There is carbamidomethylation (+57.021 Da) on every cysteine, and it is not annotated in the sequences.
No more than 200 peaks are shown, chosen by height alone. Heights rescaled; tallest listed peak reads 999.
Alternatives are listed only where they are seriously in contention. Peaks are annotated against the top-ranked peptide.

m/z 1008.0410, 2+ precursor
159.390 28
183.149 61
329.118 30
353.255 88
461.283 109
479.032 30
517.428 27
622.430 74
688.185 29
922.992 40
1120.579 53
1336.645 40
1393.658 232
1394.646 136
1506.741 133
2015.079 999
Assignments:
  461.28 y4
  622.43 b6
  922.99 y17++
  1336.65 y12
  1393.66 y13
  1506.74 y14
  2015.08 parent
Sequences that fit:
- IGPIKLGSEQVTSEDGKTR	0.90
Molecular formula: C85H147N25O31
Intensity explained: 77%
Bonds covered: 5 of 18
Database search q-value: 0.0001
Species: Nitrososphaera viennensis
Observed mass: 2014.067 Da
Residues the ladder does not order: I1-G2, P3-K5, S8-D15, G16-R19

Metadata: Material from Nitrososphaera viennensis EN76 was analysed. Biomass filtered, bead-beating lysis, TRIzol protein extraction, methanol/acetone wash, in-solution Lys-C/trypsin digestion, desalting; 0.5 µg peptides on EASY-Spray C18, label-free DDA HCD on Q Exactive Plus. Recorded for this sample: strain: EN76; material: cells; treatment: copper limitation (TETA chelator); time: 13 days; extract: TRIzol protein extract. Protease used: trypsin. Measured on Q Exactive Plus. Peaks come from MaxQuant's processed lists, in which most multiply charged fragments are given as 1+.